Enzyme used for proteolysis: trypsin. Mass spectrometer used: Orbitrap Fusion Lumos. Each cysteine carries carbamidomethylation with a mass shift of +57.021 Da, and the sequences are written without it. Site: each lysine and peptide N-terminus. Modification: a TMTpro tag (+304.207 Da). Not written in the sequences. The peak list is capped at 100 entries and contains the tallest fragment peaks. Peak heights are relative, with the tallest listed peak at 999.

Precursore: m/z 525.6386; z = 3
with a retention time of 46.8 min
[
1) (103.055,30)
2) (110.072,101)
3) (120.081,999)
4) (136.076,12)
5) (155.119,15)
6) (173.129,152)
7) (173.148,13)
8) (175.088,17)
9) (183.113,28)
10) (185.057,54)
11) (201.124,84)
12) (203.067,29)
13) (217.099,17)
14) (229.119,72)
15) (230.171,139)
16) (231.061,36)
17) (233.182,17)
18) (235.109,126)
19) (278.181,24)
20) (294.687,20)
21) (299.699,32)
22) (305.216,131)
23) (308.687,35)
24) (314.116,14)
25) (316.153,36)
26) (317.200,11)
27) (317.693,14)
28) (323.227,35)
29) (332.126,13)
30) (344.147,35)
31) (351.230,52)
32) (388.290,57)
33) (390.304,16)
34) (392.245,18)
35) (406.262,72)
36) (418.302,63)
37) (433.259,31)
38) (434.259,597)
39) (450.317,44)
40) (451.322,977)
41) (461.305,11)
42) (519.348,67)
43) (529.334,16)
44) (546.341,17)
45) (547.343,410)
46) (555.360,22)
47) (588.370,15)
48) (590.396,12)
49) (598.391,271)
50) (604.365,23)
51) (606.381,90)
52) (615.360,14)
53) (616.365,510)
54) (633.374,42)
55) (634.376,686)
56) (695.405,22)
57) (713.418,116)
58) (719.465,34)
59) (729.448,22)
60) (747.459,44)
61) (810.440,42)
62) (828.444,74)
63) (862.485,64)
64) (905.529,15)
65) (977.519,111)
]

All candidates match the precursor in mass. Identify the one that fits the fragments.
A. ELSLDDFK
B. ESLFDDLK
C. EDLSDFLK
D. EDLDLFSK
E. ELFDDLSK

Choice A, ELSLDDFK. Matched fragment ions of the b and y series: 11 for A, 3 for B, 2 for C, 2 for D and 3 for E.

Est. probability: 99%
Ion assignments:
- F immonium, 120.081
- int LS-CO, 173.129
- int LS-H2O, 183.113
- int LS, 201.124
- int DD-CO, 203.067
- int LD, 229.119
- int DD, 231.061
- y2²⁺, 299.699
- tag ion, 305.216
- int SLD, 316.153
- int LDD, 344.147
- a1, 406.262
- b1, 434.259
- y1, 451.322
- a2, 519.348
- b2-H2O, 529.334
- b2, 547.343
- y2, 598.391
- a3, 606.381
- b3-H2O, 616.365
- b3, 634.376
- y3-H2O, 695.405
- y3, 713.418
- a4, 719.465
- b4-H2O, 729.448
- b4, 747.459
- y4-H2O, 810.440
- y4, 828.444
- b5, 862.485
- b6, 977.519